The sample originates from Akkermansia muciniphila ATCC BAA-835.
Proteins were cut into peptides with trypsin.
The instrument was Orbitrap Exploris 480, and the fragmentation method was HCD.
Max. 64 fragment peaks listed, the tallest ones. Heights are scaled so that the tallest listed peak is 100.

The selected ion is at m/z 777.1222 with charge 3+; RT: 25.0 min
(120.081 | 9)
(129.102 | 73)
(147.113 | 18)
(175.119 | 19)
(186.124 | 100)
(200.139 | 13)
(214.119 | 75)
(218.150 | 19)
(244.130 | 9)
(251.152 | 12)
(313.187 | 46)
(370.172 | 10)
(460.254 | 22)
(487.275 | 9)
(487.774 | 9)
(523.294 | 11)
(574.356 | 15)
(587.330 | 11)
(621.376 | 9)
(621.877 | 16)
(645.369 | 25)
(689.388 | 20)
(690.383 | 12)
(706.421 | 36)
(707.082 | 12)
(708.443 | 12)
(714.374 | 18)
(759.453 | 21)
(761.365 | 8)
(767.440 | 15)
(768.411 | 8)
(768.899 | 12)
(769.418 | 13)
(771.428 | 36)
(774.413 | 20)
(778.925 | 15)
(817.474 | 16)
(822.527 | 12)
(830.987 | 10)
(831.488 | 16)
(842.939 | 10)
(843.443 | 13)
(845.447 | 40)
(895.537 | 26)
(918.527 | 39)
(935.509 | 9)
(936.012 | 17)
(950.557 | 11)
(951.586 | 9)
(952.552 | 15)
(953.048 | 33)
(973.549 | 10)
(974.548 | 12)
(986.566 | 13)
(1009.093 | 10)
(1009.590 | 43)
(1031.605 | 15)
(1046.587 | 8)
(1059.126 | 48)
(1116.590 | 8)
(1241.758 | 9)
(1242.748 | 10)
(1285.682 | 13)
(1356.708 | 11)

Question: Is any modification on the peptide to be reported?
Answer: Nope.

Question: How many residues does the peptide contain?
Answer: Residue count: 22.

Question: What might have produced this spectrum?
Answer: NVVIDKKFGSPLITKDGVTVAK (prob. 99%)

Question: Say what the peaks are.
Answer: 120.08 [immonium F], 129.10 [y1-H2O], 147.11 [y1], 186.12 [a2], 200.14 [y2-H2O], 214.12 [b2], 218.15 [y2], 313.19 [b3], 523.29 [b5-H2O], 574.36 [y6], 621.38 [y12²⁺], 689.39 [y7], 706.42 [b13²⁺], 817.47 [y8], 830.99 [y16²⁺], 831.49 [y16²⁺ iso1], 918.53 [y9], 952.55 [y18²⁺], 1009.09 [y19²⁺], 1031.61 [y10], 1241.76 [y12]
Apparently also in the isolation window: PRDIIILECTEAKAEGKPTSR/3 at m/z 776.42, with 175.12 [y1], 460.25 [y4], 645.37 [y6], 708.44 [b6], 774.41 [y7], 845.45 [y8], 973.55 [y9]